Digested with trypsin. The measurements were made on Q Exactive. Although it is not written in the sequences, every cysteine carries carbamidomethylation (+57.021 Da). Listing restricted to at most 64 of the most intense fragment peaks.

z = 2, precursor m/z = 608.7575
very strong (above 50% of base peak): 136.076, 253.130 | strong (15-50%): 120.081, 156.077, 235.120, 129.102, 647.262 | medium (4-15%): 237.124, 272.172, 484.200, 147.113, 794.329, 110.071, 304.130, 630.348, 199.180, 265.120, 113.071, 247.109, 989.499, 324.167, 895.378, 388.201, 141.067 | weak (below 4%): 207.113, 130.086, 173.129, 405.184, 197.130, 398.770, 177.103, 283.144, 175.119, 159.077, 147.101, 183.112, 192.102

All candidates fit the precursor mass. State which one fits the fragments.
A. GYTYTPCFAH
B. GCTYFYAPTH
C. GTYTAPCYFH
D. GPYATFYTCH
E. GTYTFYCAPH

Answer: E, GTYTFYCAPH.

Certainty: 99%
Fragment ions:
Imm-Y 136.076
y2+ 253.130
Imm-F 120.081
y1+ 156.077
y2-H2O+ 235.120
y5+ 647.262
TY-CO internal 237.124
y4+ 484.200
y6+ 794.329
Imm-H 110.071
b3-H2O+ 304.130
TY internal 265.120
TY-H2O internal 247.109
y3+ 324.167
y7+ 895.378
b2-H2O+ 141.067
b2+ 159.077